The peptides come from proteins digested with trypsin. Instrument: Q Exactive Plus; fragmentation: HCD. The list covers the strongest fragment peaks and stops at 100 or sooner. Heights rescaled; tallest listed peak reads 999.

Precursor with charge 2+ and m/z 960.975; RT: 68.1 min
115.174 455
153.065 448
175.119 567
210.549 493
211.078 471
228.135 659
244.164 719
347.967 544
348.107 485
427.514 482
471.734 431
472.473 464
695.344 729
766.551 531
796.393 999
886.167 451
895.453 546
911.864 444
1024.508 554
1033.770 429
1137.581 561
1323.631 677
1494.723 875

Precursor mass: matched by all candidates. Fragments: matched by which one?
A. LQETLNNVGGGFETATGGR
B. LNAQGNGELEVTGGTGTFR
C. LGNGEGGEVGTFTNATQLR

Best fit: B
The counts of b and y ions that match are 1 for A, 9 for B and 1 for C.

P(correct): 0.99
Ions assigned: y_1 (175.119); b_2 (228.135); y_7 (695.344); y_8 (796.393); y_9 (895.453); y_10 (1024.508); y_11 (1137.581); y_13 (1323.631); y_15 (1494.723)